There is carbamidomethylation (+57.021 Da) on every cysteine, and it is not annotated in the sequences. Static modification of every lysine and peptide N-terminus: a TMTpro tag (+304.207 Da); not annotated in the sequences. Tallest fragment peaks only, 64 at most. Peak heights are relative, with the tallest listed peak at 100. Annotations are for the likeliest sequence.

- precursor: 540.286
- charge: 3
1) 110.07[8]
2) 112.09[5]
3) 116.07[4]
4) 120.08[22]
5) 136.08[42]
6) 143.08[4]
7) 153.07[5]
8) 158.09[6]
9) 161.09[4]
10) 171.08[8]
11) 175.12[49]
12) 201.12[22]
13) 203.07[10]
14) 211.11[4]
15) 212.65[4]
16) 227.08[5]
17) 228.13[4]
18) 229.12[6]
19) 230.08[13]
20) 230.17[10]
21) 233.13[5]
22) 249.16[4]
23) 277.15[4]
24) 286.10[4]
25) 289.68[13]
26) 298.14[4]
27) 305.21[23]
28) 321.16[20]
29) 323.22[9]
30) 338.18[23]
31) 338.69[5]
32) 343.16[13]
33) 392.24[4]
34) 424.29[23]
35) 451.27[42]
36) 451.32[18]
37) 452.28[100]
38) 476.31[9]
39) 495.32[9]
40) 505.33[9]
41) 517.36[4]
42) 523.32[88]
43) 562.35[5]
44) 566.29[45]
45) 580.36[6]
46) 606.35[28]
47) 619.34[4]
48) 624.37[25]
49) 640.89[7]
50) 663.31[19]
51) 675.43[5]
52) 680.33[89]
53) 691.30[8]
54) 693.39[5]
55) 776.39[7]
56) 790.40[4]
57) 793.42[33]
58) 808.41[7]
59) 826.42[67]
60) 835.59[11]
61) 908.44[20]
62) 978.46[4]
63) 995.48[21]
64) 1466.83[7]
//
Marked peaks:
| m/z | ion |
|---|---|
| 175.12 | y(1) |
| 338.18 | y(2) |
| 451.27 | y(3) |
| 566.29 | y(4) |
| 680.33 | y(5) |
| 793.42 | y(6) |
| 908.44 | y(7) |
| 995.48 | y(8) |
| 452.28 | b(1) |
| 523.32 | b(2) |
| 624.37 | b(3) |
| 826.42 | b(5) |
| 158.09 | y(1)-NH3 |
| 321.16 | y(2)-NH3 |
| 663.31 | y(5)-NH3 |
| 776.39 | y(6)-NH3 |
| 978.46 | y(8)-NH3 |
| 606.35 | b(3)-H2O |
| 693.39 | b(4)-H2O |
| 808.41 | b(5)-H2O |
| 424.29 | a(1) |
| 495.32 | a(2) |
| 201.12 | DL-CO internal |
| 203.07 | SD internal |
| 228.13 | LN internal |
| 229.12 | DL internal |
| 230.08 | ND internal |
| 249.16 | LY-CO internal |
| 277.15 | LY internal |
| 343.16 | DLN internal |
| 112.09 | imm(R-NH3) |
| 120.08 | imm(F) |
| 136.08 | imm(Y) |
| 305.21 | intact tag |
Proposed sequence: FATSDLNDLYR (0.99)
Elemental formula: C66[13C]7H112N16[15N]2O23
Calculated mass: 1617.8323 Da
Backbone bonds with an ion: 10 of 10
Measured neutral mass: 1617.836 Da

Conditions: Protein digestion was performed with trypsin. Analysis was carried out on Orbitrap Exploris 480. Note that fragments of known charge are reported as if singly charged.